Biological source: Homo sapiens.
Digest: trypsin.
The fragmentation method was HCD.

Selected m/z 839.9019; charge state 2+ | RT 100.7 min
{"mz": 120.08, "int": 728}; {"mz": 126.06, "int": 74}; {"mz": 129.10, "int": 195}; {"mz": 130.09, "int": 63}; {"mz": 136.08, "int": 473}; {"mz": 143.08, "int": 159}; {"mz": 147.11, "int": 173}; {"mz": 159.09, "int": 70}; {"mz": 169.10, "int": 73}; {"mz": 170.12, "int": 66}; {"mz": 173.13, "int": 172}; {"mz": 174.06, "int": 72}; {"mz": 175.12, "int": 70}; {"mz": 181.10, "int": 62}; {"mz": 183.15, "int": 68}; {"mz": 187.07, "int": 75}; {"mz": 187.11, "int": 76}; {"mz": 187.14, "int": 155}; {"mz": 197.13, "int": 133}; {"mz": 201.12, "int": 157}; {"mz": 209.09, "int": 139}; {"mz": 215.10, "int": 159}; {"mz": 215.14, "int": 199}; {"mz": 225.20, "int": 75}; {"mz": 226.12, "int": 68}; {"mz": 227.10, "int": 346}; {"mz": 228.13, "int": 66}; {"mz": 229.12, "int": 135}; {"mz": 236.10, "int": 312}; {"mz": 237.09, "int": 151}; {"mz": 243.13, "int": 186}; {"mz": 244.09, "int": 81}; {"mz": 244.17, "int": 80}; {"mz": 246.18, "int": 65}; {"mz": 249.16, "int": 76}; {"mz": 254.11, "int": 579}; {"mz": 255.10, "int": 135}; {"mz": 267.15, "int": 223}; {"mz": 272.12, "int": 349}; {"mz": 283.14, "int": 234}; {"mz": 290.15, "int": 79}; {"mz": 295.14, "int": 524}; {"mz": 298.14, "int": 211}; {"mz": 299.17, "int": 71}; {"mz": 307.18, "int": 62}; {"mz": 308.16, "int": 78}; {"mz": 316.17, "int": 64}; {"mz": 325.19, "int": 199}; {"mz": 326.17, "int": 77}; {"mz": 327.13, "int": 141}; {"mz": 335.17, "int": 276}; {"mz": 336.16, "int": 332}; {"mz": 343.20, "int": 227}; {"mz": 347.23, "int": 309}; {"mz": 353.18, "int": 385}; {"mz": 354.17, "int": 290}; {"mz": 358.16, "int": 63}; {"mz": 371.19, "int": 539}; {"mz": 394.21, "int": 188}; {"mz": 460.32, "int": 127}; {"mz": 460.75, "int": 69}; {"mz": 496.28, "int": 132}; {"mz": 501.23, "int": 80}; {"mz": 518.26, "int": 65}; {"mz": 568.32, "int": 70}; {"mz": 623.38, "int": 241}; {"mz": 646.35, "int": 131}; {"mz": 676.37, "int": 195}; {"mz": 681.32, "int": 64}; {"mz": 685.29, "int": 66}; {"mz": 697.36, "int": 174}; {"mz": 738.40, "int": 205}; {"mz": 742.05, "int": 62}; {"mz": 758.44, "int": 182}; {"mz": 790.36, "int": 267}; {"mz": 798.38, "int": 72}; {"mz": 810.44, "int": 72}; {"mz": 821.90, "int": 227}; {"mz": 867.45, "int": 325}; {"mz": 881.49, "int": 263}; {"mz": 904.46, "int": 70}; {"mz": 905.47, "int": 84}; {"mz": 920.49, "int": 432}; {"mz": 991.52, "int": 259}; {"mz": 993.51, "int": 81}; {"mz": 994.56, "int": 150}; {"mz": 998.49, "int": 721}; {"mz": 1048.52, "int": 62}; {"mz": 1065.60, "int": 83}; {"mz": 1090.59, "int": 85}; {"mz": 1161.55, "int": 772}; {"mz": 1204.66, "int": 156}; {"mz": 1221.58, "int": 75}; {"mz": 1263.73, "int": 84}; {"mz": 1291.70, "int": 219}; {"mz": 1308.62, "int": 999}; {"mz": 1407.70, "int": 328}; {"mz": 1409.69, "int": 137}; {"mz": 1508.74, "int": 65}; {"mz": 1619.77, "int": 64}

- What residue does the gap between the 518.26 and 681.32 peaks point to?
  The gap equals 163.06 and corresponds to tyrosine (Y), which has a residue mass of 163.06.

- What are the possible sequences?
  [Acetyl]-QTVFYMEDYLTVK
Assignment confidence: 0.90

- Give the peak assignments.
    147.11 y1
  246.18 y2
  347.23 y3
  460.32 y4
  623.38 y5
  738.40 y6
  867.45 y7
  998.49 y8
  1161.55 y9
  1308.62 y10
  1407.70 y11
  1508.74 y12
  272.12 b2
  371.19 b3
  518.26 b4
  681.32 b5
  129.10 y1-H2O
  130.09 y1-NH3
  254.11 b2-H2O
  255.10 b2-NH3
  353.18 b3-H2O
  354.17 b3-NH3
  501.23 b4-NH3
  143.08 a1
  343.20 a3
  173.13 int TV-CO
  187.14 int LT-CO
  197.13 int LT-H2O
  201.12 int TV
  215.14 int LT
  120.08 immonium F
  136.08 immonium Y